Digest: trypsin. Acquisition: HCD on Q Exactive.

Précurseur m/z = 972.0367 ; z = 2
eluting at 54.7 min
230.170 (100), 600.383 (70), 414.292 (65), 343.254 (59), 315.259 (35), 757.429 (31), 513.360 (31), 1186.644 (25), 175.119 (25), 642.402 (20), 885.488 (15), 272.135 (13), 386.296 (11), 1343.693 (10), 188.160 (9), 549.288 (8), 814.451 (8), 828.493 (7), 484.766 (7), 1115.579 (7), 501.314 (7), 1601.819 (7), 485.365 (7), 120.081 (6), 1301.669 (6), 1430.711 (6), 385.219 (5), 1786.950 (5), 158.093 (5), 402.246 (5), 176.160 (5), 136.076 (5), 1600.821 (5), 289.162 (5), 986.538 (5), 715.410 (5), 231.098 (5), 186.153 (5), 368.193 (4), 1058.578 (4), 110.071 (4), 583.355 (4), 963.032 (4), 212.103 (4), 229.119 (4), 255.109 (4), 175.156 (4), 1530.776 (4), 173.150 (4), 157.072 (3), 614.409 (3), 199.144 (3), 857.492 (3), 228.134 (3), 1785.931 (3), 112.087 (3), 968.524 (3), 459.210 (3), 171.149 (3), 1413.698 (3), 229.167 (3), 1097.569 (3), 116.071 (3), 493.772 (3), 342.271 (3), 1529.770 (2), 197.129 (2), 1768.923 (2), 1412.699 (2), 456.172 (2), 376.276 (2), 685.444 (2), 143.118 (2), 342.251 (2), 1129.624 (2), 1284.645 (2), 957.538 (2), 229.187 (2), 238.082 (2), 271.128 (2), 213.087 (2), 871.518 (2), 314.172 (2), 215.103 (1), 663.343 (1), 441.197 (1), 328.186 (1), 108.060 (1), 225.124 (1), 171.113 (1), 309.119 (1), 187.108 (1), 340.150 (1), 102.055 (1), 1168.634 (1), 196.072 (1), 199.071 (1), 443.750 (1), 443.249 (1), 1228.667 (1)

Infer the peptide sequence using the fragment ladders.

Precursor neutral mass is 1942.059 Da (m/z 972.0367, charge state 2+).

y series from the C-terminal end, starting value H2O + H+ (19.018):
y1 175.119: +156.101 = R
y2 289.162: +114.043 = N
y3 402.246: +113.084 = L/I
y4 501.314: +99.068 = V
y5 600.383: +99.069 = V
y6 715.410: +115.027 = D
y7 828.493: +113.083 = L/I
y8 957.538: +129.045 = E
y9 1058.578: +101.040 = T
y10 1129.624: +71.046 = A
y11 1186.644: +57.020 = G
y12 1301.669: +115.025 = D
y13 1430.711: +129.042 = E
y14 1529.770: +99.059 = V
y15 1600.821: +71.051 = A
Spacing between the final y ion and MH+: 342.25 = L/I with the terminal +229.16

b-ion ladder, read starting at the N-terminus, from a single proton (1.007):
b1 343.254: +342.247 = L/I with the terminal +229.16
b2 414.292: +71.038 = A
b3 513.360: +99.068 = V
b4 642.402: +129.042 = E
b5 757.429: +115.027 = D
b6 814.451: +57.022 = G
b7 885.488: +71.037 = A
b8 986.538: +101.050 = T
b9 1115.579: +129.041 = E
b10 1228.667: +113.088 = L/I
b11 1343.693: +115.026 = D

The matching sequence is (tmt)-LAVEDGATEIDVVINR, which has a calculated mass of 1942.057 Da. Telling L from I takes more than these masses.

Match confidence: very high, 99%
Labelled peaks:
- immonium E, 102.055
- immonium R-17, 112.087
- internal AV-28, 143.118
- y1-17, 158.093
- internal AV, 171.113
- internal VV-28, 171.149
- y1, 175.119
- internal DV-28, 187.108
- internal VV, 199.144
- internal TE-18, 213.087
- internal DV, 215.103
- internal IN, 228.134
- internal VE, 229.119
- tag ion, 230.170
- internal TE, 231.098
- y2-17, 272.135
- y2, 289.162
- internal DVV, 314.172
- a1, 315.259
- internal IDV, 328.186
- b1, 343.254
- y3-17, 385.219
- a2, 386.296
- y3, 402.246
- b2, 414.292
- internal TEID, 459.210
- a3, 485.365
- y4, 501.314
- b3, 513.360
- y5-17, 583.355
- y5, 600.383
- a4, 614.409
- b4, 642.402
- y6, 715.410
- b5, 757.429
- b6, 814.451
- y7, 828.493
- a7, 857.492
- b7, 885.488
- y8, 957.538
- prec-18(2+), 963.032
- b8-18, 968.524
- b8, 986.538
- y9, 1058.578
- b9-18, 1097.569
- b9, 1115.579
- y10, 1129.624
- y11-18, 1168.634
- y11, 1186.644
- b10, 1228.667
- y12-17, 1284.645
- y12, 1301.669
- b11, 1343.693
- y13-18, 1412.699
- y13-17, 1413.698
- y13, 1430.711
- y14, 1529.770
- y14 13C, 1530.776
- y15, 1600.821
- y15 13C, 1601.819